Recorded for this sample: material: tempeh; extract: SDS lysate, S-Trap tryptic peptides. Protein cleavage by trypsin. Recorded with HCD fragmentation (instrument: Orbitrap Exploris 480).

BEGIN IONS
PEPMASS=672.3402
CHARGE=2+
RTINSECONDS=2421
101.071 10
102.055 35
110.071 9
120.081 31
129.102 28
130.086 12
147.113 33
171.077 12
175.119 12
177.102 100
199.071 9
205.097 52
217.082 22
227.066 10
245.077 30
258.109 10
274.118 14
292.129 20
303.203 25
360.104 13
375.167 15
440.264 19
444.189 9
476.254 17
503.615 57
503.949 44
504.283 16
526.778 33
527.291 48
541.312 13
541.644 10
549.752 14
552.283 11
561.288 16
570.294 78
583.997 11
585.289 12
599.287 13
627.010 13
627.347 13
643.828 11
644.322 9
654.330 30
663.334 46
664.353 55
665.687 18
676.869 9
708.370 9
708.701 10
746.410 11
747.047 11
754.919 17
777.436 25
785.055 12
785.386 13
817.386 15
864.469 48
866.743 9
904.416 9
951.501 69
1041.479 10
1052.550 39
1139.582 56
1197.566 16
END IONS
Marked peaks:
  110.071 H immonium
  120.081 F immonium
  129.102 y1-18
  130.086 y1-17
  147.113 y1
  177.102 a2
  205.097 b2
  274.118 b3-18
  292.129 b3
  303.203 y3
  375.167 b4-18
  440.264 y4
  476.254 y9(2+)
  526.778 y10(2+)
  527.291 y5
  549.752 b11(2+)
  561.288 y11-18(2+)
  570.294 y11(2+)
  599.287 b12(2+)
  643.828 y12(2+)
  663.334 prec-18(2+)
  664.353 y6
  777.436 y7
  817.386 b8
  864.469 y8
  904.416 b9
  951.501 y9
  1041.479 b10
  1052.550 y10
  1139.582 y11
  1197.566 b12
Peptide call: GFSTSSLHSHGVK - confident
Molecular formula: C58H90N18O19; Calculated monoisotopic mass: 1342.6630 Da; Explained intensity: 65%; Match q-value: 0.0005